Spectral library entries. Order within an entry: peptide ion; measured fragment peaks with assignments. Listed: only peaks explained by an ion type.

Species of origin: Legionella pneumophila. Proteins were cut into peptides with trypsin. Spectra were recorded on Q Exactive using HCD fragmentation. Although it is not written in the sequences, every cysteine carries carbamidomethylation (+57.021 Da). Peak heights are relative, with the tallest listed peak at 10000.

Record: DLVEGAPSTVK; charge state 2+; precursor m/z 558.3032
887.485 | 2612 y9+; 869.474 | 259 y9-H2O+; 788.417 | 6860 y8+
770.406 | 2057 y8-H2O+; 659.374 | 3420 y7+; 602.352 | 714 y6+
531.315 | 3882 y5+; 513.304 | 206 y5-H2O+; 444.246 | 659 y9++
434.261 | 220 y4+; 394.712 | 822 y8++; 385.208 | 309 PSTV internal
357.177 | 363 VEGA internal; 347.230 | 298 y3+; 328.187 | 447 b3+
286.140 | 267 VEG internal; 268.130 | 349 VEG-H2O internal; 266.161 | 487 y5++
258.109 | 353 EGA internal; 229.119 | 8999 b2+; 213.160 | 208 LV internal
201.124 | 10000 a2+; 187.072 | 252 EG internal; 185.165 | 432 LV-CO internal
147.113 | 530 y1+; 130.087 | 276 y1-NH3+; 129.103 | 366 y1-H2O+
129.066 | 227 GA internal; 101.072 | 207 GA-CO internal
Confidence: 99%

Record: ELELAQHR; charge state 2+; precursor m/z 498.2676
753.400 | 8301 y6+; 735.388 | 1293 y6-H2O+; 624.357 | 7041 y5+
511.273 | 9502 y4+; 494.247 | 823 y4-NH3+; 489.261 | 1597 precursor-H2O++
467.250 | 585 b4-H2O+; 440.236 | 3938 y3+; 423.209 | 642 y3-NH3+
372.176 | 1478 b3+; 368.198 | 1456 y6-H2O++; 354.166 | 2345 b3-H2O+
312.177 | 3105 y2+; 243.134 | 4138 b2+; 225.123 | 3396 b2-H2O+
215.139 | 10000 a2+; 175.119 | 4895 y1+; 110.072 | 1263 imm. H
102.055 | 3035 a1+; 101.071 | 1278 imm. Q
Confidence: 99%

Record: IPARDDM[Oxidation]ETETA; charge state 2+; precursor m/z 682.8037
1251.513 | 1017 y11+; 1187.517 | 469 y11-CH4SO+; 1174.504 | 4990 b10+
1156.491 | 471 b10-H2O+; 1154.462 | 554 y10+; 1146.510 | 714 a10+
1110.505 | 2220 b10-CH4SO+; 1045.462 | 2444 b9+; 1027.449 | 795 b9-H2O+
1017.467 | 476 a9+; 981.462 | 504 b9-CH4SO+; 944.414 | 2803 b8+
916.417 | 509 a8+; 880.415 | 1038 b8-CH4SO+; 815.371 | 1179 b7+
702.288 | 447 PARDDM[Oxidation] internal; 673.798 | 713 precursor-H2O++; 668.336 | 1449 b6+
638.280 | 555 b11++; 629.274 | 576 b11-H2O++; 587.756 | 1212 b10++
578.750 | 651 b10-H2O++; 555.251 | 558 PARDD internal; 523.234 | 1278 b9++
514.229 | 1774 b9-H2O++; 472.710 | 886 b8++; 403.182 | 645 y4-H2O+
332.145 | 759 TET internal; 314.134 | 478 TET-H2O internal; 302.134 | 1102 y3-H2O+
231.097 | 1895 ET internal; 213.087 | 2167 ET-H2O internal; 211.144 | 698 b2+
203.103 | 527 ET-CO internal; 191.102 | 10000 y2+; 183.149 | 1037 a2+
173.092 | 1543 y2-H2O+; 102.055 | 1458 imm. E
Confidence: 99%

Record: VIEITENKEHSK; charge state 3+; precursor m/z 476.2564
1085.558 | 420 y9+; 972.474 | 3013 y8+; 954.461 | 584 y8-H2O+
871.427 | 1207 y7+; 742.384 | 1407 y6+; 664.346 | 1387 y11++
628.341 | 504 y5+; 607.804 | 3608 y10++; 598.799 | 2793 y10-H2O++
543.283 | 1498 y9++; 500.246 | 848 y4+; 486.741 | 1854 y8++
371.204 | 927 y3+; 243.134 | 2263 IE internal; 234.145 | 1760 y2+
231.097 | 475 TE internal; 225.123 | 392 IE-H2O internal; 216.134 | 356 y2-H2O+
215.139 | 5244 IT internal; 213.160 | 2235 b2+; 213.087 | 408 TE-H2O internal
197.128 | 799 IT-H2O internal; 185.165 | 10000 a2+; 147.113 | 1482 y1+
130.086 | 867 y1-NH3+; 129.102 | 3074 y1-H2O+; 110.072 | 633 imm. H
102.055 | 970 imm. E
Confidence: 99%

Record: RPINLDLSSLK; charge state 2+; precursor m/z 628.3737
1109.632 | 4845 b10+; 1099.636 | 1689 y10+; 1091.622 | 826 b10-H2O+
1081.637 | 3196 a10+; 996.547 | 6569 b9+; 978.537 | 3049 b9-H2O+
968.552 | 1240 a9+; 909.515 | 2169 b8+; 891.504 | 1332 b8-H2O+
889.498 | 472 y8+; 822.483 | 2173 b7+; 709.399 | 10000 b6+
692.373 | 580 b6-NH3+; 691.389 | 358 b6-H2O+; 619.367 | 3105 precursor-H2O++
594.373 | 483 b5+; 547.345 | 4746 y5+; 489.772 | 699 b9-H2O++
455.261 | 601 b8++; 446.256 | 1004 b8-H2O++; 434.261 | 1502 y4+
411.745 | 780 b7++; 367.245 | 374 b3+; 355.203 | 774 b6++
347.229 | 2021 y3+; 260.197 | 2950 y2+; 254.161 | 620 b2+
242.186 | 667 y2-H2O+; 211.144 | 1067 PI internal; 201.123 | 360 LS internal
183.149 | 838 PI-CO internal; 173.129 | 503 LS-CO internal; 147.113 | 9004 y1+
130.086 | 4325 y1-NH3+; 129.102 | 6060 y1-H2O+; 112.087 | 455 imm. R-NH3
Confidence: 99%

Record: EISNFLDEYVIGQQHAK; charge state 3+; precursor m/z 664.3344
1287.633 | 1581 y11+; 1172.605 | 761 y10+; 1043.563 | 1779 y9+
880.500 | 3206 y8+; 781.431 | 6909 y7+; 700.863 | 845 y12++
668.348 | 8721 y6+; 644.320 | 1074 y11++; 611.326 | 674 y5+
573.267 | 1746 b5-H2O+; 507.208 | 919 DEYV internal; 483.267 | 740 y4+
426.198 | 950 b4-H2O+; 408.140 | 1362 DEY internal; 391.219 | 927 y7++
376.187 | 679 FLD internal; 358.161 | 763 LDE internal; 355.208 | 1415 y3+
349.150 | 2087 SNF internal; 312.155 | 1370 b3-H2O+; 263.139 | 607 YV internal
245.077 | 1255 DE internal; 243.134 | 1439 b2+; 229.118 | 818 LD internal
225.123 | 1542 b2-H2O+; 218.150 | 836 y2+; 215.139 | 10000 a2+
202.082 | 3970 SN internal; 201.123 | 1045 y2-NH3+; 147.113 | 776 y1+
136.076 | 3350 imm. Y; 129.102 | 775 y1-H2O+; 120.081 | 3230 imm. F
110.072 | 663 imm. H; 102.055 | 920 a1+
Confidence: 99%